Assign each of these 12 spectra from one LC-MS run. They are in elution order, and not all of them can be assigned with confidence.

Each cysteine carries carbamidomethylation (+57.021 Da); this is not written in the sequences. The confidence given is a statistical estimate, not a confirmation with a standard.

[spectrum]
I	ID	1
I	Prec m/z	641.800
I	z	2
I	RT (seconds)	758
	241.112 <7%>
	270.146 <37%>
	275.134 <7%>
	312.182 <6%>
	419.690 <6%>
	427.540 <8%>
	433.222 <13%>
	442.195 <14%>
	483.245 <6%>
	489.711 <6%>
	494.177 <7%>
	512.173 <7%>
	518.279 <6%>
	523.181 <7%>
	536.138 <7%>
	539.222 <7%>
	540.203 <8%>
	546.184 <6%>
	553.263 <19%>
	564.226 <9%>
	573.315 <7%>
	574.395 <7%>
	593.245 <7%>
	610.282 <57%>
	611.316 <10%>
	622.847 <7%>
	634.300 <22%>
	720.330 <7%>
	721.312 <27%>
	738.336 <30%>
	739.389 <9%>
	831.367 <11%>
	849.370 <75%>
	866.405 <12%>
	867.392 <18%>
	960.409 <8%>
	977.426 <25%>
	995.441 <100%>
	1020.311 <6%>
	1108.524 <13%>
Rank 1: SSIEQQGQDYK - 0.99
Bonds covered: 6 of 10
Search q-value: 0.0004
Observed mass: 1281.585 Da
Peak assignments: y8 = 995.441, y7-17 = 849.370, y5 = 610.282, b3-18 = 270.146, y6 = 738.336, y6-17 = 721.312, y8-18 = 977.426, y4 = 553.263, y9 = 1108.524, y7 = 866.405, y6-18 = 720.330, y5-17 = 593.245, y8-17(2+) = 489.711

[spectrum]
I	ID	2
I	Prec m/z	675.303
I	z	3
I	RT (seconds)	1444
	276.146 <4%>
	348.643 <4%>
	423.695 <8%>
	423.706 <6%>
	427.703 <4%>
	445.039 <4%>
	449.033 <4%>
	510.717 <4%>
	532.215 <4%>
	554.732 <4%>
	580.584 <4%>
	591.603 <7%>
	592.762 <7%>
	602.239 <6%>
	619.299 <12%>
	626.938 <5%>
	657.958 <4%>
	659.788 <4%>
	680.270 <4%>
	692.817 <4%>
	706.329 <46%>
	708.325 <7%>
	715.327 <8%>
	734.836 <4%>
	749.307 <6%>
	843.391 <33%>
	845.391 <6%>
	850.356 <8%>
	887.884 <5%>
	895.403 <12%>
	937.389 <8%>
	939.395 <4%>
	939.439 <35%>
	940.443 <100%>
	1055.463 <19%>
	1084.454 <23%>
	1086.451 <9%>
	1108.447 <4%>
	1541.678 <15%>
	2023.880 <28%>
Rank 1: FSTFDKDQDPHSVNCAR - 0.90
Bonds covered: 7 of 16
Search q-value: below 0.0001
Observed mass: 2022.887 Da
Peak assignments: y8 = 940.443, y6 = 706.329, y7 = 843.391, b9 = 1084.454, y9 = 1055.463, y13 = 1541.678, y5 = 619.299, y15(2+) = 895.403, b11(2+) = 659.788

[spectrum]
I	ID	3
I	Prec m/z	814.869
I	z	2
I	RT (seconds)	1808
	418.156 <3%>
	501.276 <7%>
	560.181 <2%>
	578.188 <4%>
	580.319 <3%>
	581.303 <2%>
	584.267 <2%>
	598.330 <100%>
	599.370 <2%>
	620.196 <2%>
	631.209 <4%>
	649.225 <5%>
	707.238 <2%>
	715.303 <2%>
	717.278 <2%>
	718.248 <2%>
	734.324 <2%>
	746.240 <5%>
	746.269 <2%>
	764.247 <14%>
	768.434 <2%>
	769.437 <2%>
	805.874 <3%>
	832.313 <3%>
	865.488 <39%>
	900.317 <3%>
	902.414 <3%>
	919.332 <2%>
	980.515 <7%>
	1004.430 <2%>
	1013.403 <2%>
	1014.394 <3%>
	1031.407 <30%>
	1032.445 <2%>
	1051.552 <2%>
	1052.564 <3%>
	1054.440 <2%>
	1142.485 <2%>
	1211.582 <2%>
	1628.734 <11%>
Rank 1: GSGDTCADPGIPPGATR - 0.90
Bonds covered: 7 of 16
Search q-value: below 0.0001
Observed mass: 1627.723 Da
Peak assignments: y6 = 598.330, y9 = 865.488, b11 = 1031.407, b8 = 764.247, p = 1628.734, y10 = 980.515, y5 = 501.276, b7 = 649.225, b8-18 = 746.240, b7-18 = 631.209, b6 = 578.188, y11 13C = 1052.564, b10-18 = 900.317, y6-18 = 580.319, b5 = 418.156, y6-17 = 581.303, y11 = 1051.552, y15-17(2+) = 734.324, y8 = 768.434, b11-18 = 1013.403, b6-18 = 560.181, y12 = 1211.582

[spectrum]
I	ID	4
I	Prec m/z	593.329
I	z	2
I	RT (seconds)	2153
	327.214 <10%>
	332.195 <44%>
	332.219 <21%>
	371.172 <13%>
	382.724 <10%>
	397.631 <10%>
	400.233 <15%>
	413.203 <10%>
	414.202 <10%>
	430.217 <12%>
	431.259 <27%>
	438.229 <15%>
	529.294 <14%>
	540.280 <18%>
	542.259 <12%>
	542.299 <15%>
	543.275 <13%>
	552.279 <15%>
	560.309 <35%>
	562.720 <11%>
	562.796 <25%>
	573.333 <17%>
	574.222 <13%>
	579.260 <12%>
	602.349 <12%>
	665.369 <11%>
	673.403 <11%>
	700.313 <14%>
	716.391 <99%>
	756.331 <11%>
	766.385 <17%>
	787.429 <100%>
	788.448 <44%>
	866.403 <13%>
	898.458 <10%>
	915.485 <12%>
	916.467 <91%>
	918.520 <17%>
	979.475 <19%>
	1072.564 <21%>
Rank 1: LGVEAGVEVGQK - 0.99
Bonds covered: 7 of 11
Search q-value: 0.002
Observed mass: 1184.643 Da
Peak assignments: y8 = 787.429, y7 = 716.391, y9 = 916.467, y3 = 332.195, y5 = 560.309, y4 = 431.259, y11 = 1072.564, y5-18 = 542.299, y5-17 = 543.275, y9-18 = 898.458

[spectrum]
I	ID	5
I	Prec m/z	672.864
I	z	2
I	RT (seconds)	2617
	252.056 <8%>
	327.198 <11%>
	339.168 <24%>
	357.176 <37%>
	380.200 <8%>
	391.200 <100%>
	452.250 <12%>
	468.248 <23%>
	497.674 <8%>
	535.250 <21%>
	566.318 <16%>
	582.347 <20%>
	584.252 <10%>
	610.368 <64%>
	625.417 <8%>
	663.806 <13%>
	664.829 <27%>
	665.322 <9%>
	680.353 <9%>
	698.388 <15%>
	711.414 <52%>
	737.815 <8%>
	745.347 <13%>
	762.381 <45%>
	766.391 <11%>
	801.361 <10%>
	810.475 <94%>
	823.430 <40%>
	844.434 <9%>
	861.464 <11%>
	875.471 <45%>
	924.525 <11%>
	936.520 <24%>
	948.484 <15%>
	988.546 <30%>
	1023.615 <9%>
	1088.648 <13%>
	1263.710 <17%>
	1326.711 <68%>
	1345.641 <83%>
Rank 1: QEVILNSGIPM[Oxidation]K - 0.90
Bonds covered: 4 of 11
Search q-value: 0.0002
Observed mass: 1343.713 Da
Peak assignments: y3 = 391.200, y8 = 875.471, y7 = 762.381, b8-18 = 823.430, b3 = 357.176, y9 = 988.546, b3-18 = 339.168, b9-18 = 936.520, b5-17 = 566.318, y7-17 = 745.347, b4-18 = 452.250, b6-17 = 680.353, y10-64 = 1023.615

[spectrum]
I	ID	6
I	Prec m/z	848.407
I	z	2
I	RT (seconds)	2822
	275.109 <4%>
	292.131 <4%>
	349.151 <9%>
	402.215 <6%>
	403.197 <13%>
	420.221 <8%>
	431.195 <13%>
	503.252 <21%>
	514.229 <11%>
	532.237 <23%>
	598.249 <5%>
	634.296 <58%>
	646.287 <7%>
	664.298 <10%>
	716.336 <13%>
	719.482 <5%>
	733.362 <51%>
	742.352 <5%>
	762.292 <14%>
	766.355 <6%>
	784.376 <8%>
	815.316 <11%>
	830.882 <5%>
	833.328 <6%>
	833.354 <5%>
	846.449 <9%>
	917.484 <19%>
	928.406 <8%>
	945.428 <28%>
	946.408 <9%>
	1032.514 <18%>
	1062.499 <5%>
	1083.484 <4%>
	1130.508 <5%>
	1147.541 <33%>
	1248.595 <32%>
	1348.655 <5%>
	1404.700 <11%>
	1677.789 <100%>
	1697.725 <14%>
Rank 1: QYGVTDDAIVMNQNK - 0.99
Bonds covered: 11 of 14
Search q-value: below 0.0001
Observed mass: 1694.799 Da
Peak assignments: y5 = 634.296, y6 = 733.362, y10 = 1147.541, y11 = 1248.595, b9-18 = 945.428, b5-17 = 532.237, y4 = 503.252, y8 = 917.484, y9 = 1032.514, b7-17 = 762.292, b4-17 = 431.195, y6-17 = 716.336, y13 = 1404.700, b6 = 664.298, b3 = 349.151, b9-17 = 946.408, y7 = 846.449, y14(2+) = 784.376, b6-18 = 646.287, b8-17 = 833.328, b10 = 1062.499, y10-17 = 1130.508, b2 = 292.131

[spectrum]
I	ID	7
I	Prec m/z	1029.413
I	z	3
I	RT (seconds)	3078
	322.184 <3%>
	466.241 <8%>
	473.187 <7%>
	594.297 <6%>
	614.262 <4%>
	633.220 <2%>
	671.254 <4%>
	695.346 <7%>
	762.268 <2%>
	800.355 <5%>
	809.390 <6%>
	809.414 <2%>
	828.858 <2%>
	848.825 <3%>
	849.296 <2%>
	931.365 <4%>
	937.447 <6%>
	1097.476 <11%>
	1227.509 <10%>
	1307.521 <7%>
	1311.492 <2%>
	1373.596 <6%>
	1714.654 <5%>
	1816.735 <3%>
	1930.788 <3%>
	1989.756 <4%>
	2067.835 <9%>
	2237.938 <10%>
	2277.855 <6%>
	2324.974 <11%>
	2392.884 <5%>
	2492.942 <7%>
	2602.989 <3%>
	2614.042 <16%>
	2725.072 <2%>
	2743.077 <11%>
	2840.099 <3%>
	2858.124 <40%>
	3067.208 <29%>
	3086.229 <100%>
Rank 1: DIDECESGIHNCGPEFECQNTQGSFR - 0.99
Bonds covered: 19 of 25
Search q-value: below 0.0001
Observed mass: 3085.217 Da
Peak assignments: p = 3086.229, y24 = 2858.124, y22 = 2614.042, y9 = 1097.476, y20 = 2324.974, y23 = 2743.077, y21(2+) = 1227.509, y19 = 2237.938, y17 = 2067.835, y4 = 466.241, b4 = 473.187, y22(2+) = 1307.521, b21 = 2492.942, y6 = 695.346, y7 = 809.390, b19 = 2277.855, y11 = 1373.596, y8 = 937.447, y5 = 594.297, y13(2+) = 800.355, b17 = 1989.756, y15 = 1816.735, y16 = 1930.788, y24-18 = 2840.099, b22-18 = 2602.989, y2 = 322.184, b6 = 762.268, b5 = 633.220, b7 = 849.296, y14(2+) = 828.858, y23-18 = 2725.072

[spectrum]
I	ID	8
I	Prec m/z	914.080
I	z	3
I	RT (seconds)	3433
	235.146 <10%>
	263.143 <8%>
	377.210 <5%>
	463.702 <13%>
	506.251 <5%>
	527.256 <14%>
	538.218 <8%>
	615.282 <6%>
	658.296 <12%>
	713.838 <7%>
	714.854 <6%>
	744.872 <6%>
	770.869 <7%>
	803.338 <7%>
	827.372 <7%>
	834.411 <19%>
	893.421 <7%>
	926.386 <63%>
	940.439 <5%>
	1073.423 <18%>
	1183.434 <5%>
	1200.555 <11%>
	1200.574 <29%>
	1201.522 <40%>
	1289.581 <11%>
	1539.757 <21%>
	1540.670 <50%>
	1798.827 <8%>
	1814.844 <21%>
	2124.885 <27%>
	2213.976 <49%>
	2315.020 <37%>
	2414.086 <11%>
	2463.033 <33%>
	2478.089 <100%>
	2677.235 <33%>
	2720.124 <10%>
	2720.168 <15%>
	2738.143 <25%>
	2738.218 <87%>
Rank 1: YVYTPGHPEGIPDIQM[Oxidation]PCYEETK - 0.90
Bonds covered: 9 of 22
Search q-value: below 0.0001
Observed mass: 2739.218 Da
Peak assignments: y21 = 2478.089, y7 = 926.386, y19 = 2213.976, y20 = 2315.020, b14 = 1539.757, b16 = 1814.844, b15(2+) = 834.411, y8 = 1073.423, b4 = 527.256, y7(2+) = 463.702, a2 = 235.146, b2 = 263.143, b13(2+) = 713.838, y4 = 506.251, y3 = 377.210

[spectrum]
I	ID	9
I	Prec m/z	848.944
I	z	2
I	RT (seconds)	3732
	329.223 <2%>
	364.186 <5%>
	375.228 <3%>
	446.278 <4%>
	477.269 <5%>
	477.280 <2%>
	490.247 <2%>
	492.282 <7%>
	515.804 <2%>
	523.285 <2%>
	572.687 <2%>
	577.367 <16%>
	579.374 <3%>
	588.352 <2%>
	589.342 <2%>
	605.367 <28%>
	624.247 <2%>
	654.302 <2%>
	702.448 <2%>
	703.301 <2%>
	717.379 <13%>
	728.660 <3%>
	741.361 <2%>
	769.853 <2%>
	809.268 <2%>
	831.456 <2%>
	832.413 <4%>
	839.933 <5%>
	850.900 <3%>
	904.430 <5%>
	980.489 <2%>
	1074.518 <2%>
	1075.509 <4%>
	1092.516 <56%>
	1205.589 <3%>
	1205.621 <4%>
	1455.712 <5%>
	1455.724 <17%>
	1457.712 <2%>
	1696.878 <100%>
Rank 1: KISYIPYDVQDDLK - 0.99
Bonds covered: 8 of 13
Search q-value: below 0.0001
Observed mass: 1695.873 Da
Peak assignments: p = 1696.878, y9 = 1092.516, b5 = 605.367, a5 = 577.367, y6 = 717.379, b4 = 492.282, p-18(2+) = 839.933, internal-ISY = 364.186, y12 = 1455.712, internal-ISYI = 477.269, y7 = 832.413, y9-17 = 1075.509, y3 = 375.228, y10 = 1205.589, y9-18 = 1074.518, y4 = 490.247, b3 = 329.223

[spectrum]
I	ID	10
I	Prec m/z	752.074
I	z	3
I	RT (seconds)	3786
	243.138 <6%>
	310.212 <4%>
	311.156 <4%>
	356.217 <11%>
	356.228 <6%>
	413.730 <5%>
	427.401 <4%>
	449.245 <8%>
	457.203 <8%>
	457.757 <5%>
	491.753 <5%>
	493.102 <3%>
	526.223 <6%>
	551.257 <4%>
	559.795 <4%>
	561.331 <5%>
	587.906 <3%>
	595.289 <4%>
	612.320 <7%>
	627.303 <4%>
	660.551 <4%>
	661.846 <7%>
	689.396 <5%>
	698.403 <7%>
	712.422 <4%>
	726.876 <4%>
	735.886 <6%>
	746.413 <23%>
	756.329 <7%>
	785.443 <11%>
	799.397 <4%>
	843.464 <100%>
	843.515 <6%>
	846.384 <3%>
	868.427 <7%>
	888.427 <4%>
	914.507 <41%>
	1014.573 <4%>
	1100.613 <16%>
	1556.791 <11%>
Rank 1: EIILTQSPGSQSVAPGQSVSIR - 0.90
Bonds covered: 10 of 21
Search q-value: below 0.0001
Observed mass: 2253.200 Da
Peak assignments: y8 = 843.464, y9 = 914.507, y7 = 746.413, y11 = 1100.613, b3 = 356.217, y16 = 1556.791, b7 = 785.443, y9-17(2+) = 449.245, internal-PGSQS = 457.203, b6 = 698.403, b2 = 243.138, y9(2+) = 457.757, y6 = 689.396, y8-17(2+) = 413.730, y5 = 561.331, y15-17(2+) = 726.876

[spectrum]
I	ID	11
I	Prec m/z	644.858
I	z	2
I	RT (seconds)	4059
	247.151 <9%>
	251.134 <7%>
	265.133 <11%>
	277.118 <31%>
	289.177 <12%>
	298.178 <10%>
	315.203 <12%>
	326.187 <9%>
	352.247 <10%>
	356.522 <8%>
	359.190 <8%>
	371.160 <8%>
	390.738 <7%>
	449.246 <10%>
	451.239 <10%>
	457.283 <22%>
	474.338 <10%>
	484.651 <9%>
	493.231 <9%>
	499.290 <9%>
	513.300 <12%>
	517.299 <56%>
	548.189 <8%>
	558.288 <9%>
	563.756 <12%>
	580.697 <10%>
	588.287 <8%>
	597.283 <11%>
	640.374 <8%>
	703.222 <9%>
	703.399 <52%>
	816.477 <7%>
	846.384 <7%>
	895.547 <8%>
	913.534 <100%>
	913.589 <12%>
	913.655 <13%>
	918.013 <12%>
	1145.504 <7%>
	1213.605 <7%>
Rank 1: FEVPISVPTATK - 0.90
Bonds covered: 5 of 11
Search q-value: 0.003
Observed mass: 1287.701 Da
Peak assignments: y9 = 913.534, y5 = 517.299, y7 = 703.399, b2 = 277.118, internal-PIS = 298.178, y5-18 = 499.290, y8 = 816.477

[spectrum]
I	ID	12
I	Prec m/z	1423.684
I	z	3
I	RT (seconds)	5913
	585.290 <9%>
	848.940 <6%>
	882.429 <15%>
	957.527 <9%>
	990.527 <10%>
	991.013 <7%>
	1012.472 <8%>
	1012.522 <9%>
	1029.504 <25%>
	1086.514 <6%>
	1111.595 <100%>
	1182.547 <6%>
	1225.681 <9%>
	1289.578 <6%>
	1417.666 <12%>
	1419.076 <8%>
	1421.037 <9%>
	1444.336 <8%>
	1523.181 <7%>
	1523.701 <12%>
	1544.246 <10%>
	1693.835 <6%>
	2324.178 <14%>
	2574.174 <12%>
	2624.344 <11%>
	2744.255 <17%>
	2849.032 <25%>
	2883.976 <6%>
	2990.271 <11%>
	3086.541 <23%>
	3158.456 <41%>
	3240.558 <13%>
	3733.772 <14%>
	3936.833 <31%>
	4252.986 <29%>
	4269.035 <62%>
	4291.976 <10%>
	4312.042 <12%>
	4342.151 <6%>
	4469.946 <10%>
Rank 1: VNLPSADNAFGPSSECWITGWGNIGIDDALPGPETLQELK - 0.60
Observed mass: 4268.030 Da
Peak assignments: y10 = 1111.595, p = 4269.035, b30 = 3158.456, b10 = 1029.504, b26 = 2744.255, b9 = 882.429, y22 = 2324.178, y30 = 3240.558, p-18(3+) = 1417.666, b24 = 2574.174, y19(2+) = 990.527, y8 = 957.527, b10-17 = 1012.472, b11 = 1086.514

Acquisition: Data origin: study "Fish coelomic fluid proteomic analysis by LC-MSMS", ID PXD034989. Protein digestion was performed with trypsin. The measurements were made on timsTOF Pro.